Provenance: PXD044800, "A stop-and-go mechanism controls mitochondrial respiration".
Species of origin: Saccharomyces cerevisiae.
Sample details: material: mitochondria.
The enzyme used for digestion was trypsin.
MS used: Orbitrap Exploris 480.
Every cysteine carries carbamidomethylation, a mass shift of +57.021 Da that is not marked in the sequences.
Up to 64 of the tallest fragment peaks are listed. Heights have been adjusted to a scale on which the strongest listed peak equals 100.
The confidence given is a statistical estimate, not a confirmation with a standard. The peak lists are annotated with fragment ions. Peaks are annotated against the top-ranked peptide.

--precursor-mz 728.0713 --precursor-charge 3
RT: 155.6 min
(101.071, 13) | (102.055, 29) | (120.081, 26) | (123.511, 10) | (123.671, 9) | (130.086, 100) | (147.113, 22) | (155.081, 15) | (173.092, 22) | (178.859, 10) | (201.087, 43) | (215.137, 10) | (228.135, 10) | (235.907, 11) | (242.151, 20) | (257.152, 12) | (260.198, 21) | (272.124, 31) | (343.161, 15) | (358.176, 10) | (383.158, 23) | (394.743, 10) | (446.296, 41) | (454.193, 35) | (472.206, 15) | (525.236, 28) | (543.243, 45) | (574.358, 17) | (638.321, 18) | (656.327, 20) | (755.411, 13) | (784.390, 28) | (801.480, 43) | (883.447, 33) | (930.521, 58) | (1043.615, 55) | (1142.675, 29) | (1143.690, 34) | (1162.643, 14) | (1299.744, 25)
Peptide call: no reliable match
Measured neutral mass: 2181.192 Da